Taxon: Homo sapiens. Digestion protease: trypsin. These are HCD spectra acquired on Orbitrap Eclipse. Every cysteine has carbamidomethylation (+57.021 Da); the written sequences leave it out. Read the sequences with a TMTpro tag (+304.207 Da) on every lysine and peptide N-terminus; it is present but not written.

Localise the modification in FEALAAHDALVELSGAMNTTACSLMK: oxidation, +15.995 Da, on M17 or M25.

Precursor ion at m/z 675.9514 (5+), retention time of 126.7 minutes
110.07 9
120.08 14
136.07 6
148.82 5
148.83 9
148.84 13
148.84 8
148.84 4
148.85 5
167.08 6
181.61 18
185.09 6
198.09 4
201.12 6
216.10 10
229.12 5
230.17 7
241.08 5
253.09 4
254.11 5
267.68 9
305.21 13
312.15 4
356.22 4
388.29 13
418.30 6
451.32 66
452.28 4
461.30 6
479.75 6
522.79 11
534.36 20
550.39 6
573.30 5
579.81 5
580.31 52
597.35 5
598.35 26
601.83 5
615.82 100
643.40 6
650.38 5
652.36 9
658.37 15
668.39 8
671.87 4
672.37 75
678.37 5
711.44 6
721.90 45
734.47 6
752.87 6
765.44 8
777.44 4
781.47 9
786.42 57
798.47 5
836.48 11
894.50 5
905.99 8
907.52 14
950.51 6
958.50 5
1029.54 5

A modification at M25 accounts for y(5)^2 at 479.75, y(2) at 598.35 and y(3) at 711.44, whereas one at M17 does not. The answer is M25, corresponding to FEALAAHDALVELSGAMNTTACSLM(+15.99)K.

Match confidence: secure
Annotation: 110.07 [immonium H]; 120.08 [immonium F]; 198.09 [int. NT-18]; 201.12 [int. LS]; 216.10 [int. NT]; 229.12 [int. VE]; 253.09 [int. HD]; 305.21 [intact tag]; 356.22 [y(3)^2]; 451.32 [y(1)]; 452.28 [b(1)]; 479.75 [y(5)^2]; 522.79 [b(7)^2]; 534.36 [y(2)-64]; 580.31 [b(8)^2]; 598.35 [y(2)]; 615.82 [b(9)^2]; 652.36 [b(3)]; 672.37 [b(10)^2]; 711.44 [y(3)]; 721.90 [b(11)^2]; 734.47 [y(4)-64]; 765.44 [b(4)]; 786.42 [b(12)^2]; 798.47 [y(4)]; 836.48 [b(5)]; 894.50 [y(5)-64]; 905.99 [b(15)-18^2]; 907.52 [b(6)]; 950.51 [b(16)^2]; 958.50 [y(5)]; 1029.54 [y(6)]